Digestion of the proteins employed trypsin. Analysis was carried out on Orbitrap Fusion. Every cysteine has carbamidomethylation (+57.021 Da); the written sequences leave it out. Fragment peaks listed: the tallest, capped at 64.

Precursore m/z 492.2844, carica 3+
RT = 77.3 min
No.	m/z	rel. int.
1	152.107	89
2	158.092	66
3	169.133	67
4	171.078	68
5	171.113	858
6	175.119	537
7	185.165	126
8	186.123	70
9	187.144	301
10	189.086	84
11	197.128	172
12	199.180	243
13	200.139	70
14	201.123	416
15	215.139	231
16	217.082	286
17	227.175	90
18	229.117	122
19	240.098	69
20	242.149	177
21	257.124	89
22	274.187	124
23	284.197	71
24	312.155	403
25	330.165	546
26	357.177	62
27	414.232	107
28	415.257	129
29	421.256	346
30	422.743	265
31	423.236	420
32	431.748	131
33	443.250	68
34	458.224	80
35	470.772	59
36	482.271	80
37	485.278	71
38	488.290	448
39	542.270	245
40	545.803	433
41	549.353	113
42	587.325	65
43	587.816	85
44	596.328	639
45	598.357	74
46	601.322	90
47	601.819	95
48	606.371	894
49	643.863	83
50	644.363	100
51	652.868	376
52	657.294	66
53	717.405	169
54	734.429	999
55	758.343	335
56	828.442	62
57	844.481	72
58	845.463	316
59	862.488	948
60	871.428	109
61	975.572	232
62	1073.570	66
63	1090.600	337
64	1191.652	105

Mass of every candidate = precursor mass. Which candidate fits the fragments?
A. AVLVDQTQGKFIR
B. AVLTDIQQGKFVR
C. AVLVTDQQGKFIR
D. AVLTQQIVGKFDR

Select B (AVLTDIQQGKFVR). b and y ions matched: 6 for A, 17 for B, 6 for C and 8 for D.

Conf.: very high, 99%
Explained peaks: y6 734.429 | y7 862.488 | y5 606.371 | b2 171.113 | y10²⁺ 596.328 | internal LTD 330.165 | y1 175.119 | y8²⁺ 488.290 | y9²⁺ 545.803 | y7-NH3²⁺ 423.236 | internal DI-CO 201.123 | internal LTD-H2O 312.155 | y11²⁺ 652.868 | y3 421.256 | y9 1090.600 | y7-NH3 845.463 | internal LT-CO 187.144 | internal TD 217.082 | y8 975.572 | internal LT 215.139 | internal IQ 242.149 | internal LT-H2O 197.128 | y6-NH3 717.405 | y7²⁺ 431.748 | y2 274.187 | internal DI 229.117 | y4 549.353 | y10 1191.652 | y11-H2O²⁺ M+1 644.363 | internal QQ 257.124 | y10-NH3²⁺ 587.816 | internal TD-CO 189.086 | y11-H2O²⁺ 643.863 | internal TDIQ 458.224 | b3 284.197 | internal GK 186.123 | y9-NH3 1073.570 | y1-NH3 158.092 | y10-H2O²⁺ 587.325 | internal DIQ 357.177
Likely co-fragmented peptide: ILTDYGFR/2 at m/z 492.76, with b2 227.175 | b4 443.250 | y4 542.270 | y5 657.294 | y6 758.343 | y7 871.428